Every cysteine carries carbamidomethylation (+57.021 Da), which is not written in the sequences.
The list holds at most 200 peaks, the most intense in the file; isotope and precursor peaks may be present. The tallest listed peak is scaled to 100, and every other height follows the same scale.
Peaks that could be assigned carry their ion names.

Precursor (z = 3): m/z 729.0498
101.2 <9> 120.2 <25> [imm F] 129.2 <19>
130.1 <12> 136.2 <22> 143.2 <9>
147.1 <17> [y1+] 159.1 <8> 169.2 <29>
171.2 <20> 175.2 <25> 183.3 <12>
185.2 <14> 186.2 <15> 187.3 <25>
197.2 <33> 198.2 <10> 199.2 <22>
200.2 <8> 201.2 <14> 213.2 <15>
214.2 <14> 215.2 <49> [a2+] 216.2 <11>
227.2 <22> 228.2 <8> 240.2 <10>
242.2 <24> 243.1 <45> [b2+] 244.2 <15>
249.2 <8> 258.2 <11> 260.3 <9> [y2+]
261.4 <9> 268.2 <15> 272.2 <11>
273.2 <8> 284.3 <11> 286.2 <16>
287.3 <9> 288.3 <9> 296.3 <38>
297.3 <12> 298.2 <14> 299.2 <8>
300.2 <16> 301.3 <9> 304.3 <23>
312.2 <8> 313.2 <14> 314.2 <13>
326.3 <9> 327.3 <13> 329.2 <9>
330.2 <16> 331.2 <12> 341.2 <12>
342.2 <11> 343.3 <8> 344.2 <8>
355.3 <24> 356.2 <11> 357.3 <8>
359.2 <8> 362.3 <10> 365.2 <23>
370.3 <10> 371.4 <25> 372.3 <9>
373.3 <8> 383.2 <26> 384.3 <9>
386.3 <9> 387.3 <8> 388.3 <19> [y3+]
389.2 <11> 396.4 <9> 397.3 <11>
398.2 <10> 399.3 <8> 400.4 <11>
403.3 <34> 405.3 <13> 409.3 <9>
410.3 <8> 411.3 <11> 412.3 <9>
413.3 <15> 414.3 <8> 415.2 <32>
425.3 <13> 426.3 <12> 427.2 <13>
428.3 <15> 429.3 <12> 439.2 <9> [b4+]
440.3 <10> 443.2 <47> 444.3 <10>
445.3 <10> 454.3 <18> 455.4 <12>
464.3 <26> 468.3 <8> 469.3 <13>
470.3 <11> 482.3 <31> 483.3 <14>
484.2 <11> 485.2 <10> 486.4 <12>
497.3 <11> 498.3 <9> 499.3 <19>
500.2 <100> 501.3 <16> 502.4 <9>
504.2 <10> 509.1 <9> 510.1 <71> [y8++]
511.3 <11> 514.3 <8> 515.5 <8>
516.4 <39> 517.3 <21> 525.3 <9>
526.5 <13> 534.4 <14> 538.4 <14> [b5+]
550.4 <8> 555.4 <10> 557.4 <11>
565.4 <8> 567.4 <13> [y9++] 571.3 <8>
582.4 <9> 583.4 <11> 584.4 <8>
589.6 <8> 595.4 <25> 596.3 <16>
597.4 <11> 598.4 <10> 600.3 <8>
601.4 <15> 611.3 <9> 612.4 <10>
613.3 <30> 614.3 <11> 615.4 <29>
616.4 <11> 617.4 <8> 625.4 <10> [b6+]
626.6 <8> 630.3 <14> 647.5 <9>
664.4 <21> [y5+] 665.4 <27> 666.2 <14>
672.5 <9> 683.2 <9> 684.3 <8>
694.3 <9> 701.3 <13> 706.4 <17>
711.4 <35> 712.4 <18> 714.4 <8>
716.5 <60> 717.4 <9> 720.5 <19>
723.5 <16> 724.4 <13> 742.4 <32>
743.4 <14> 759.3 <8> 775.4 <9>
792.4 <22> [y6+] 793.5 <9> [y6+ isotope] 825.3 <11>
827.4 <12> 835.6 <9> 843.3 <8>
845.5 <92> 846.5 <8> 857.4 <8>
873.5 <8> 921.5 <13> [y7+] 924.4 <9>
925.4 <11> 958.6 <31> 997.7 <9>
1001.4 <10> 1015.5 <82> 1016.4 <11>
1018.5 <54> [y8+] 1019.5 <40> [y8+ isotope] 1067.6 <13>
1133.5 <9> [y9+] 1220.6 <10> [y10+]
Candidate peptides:
- LEPVVSVLQSDPEQFEQLK (confidence 99%)
Monoisotopic mass: 2184.1314 Da

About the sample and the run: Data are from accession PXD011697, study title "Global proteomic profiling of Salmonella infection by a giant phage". Sample conditions: organism: Salmonella enterica serovar Typhimurium; material: cells; medium: M9CA medium with glucose. Proteins were digested with trypsin. MS/MS acquired on Orbitrap Fusion Lumos. Fragment tolerance: 0.5 m/z.